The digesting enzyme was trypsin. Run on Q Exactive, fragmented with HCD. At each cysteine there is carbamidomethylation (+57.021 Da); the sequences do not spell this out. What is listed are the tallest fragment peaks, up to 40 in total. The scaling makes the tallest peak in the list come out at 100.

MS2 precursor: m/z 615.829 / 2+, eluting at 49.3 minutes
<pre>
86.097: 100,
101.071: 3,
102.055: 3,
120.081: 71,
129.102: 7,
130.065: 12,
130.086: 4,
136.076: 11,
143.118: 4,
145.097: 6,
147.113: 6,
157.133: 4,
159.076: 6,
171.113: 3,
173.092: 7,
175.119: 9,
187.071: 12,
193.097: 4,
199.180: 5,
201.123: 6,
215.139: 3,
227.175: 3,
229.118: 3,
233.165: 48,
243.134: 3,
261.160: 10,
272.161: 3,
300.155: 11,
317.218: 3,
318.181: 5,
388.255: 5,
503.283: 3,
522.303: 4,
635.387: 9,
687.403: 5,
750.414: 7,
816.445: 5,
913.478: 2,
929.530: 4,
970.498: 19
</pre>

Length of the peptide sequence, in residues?
Number of residues: 10.

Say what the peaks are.
immonium L/I	86.097
immonium F	120.081
immonium Y	136.076
int LG-CO	143.118
int LG	171.113
y1	175.119
int DL-CO	201.123
int LT	215.139
int DL	229.118
a2	233.165
b2	261.160
b3	318.181
y4	522.303
y5	635.387
y6	750.414
y7	913.478
y8	970.498

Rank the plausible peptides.
FLGYDLTFVR, probability 99%
Looks chimeric with: DAILEAIDAGIK, 2+, precursor 614.84. Ions: y1 147.113, b2 187.071, b3 300.155, y3 317.218, y4 388.255, y5 503.283, y7 687.403, y8 816.445, y9 929.530